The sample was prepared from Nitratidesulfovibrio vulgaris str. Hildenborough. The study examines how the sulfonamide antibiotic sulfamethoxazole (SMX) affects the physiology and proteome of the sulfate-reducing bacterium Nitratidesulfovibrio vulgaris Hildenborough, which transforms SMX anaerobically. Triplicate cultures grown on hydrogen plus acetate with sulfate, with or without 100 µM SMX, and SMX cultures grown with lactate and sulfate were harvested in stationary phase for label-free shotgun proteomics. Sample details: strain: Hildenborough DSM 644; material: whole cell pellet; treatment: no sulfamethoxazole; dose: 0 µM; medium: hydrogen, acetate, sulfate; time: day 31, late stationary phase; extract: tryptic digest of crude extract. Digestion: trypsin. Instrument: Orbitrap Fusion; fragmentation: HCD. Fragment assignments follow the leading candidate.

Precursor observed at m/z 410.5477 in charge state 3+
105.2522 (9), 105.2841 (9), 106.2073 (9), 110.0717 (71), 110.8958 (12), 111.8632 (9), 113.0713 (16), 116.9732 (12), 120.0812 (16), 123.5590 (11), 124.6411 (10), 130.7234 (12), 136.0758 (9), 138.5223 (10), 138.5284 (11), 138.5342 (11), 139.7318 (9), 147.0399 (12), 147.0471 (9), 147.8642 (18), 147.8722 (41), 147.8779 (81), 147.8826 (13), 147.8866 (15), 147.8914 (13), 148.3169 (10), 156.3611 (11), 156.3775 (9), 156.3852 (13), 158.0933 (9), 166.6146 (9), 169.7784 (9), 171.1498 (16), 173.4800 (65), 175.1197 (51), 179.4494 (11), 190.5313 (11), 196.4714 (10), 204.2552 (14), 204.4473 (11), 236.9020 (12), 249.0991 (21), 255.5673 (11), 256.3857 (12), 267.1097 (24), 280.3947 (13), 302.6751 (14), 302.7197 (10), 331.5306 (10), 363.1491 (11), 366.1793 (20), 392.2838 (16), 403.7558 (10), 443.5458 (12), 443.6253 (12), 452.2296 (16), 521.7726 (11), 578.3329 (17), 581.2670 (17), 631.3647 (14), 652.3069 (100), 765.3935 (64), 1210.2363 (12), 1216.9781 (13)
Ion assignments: 110.0717 is imm(H); 136.0758 is imm(Y); 158.0933 is y_1-NH3; 171.1498 is a_2; 175.1197 is y_1; 366.1793 is VEH internal; 452.2296 is y_3; 578.3329 is b_5; 581.2670 is y_4; 631.3647 is b_6-H2O; 652.3069 is y_5; 765.3935 is y_6
Peptide call: VVEHLAENYR, confident
Modified residues: none
Precursor error: +1.0 ppm
Matched intensity: 34%
Bond coverage: 5 of 9
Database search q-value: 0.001
Order taken from the database: V1-H4, N8-Y9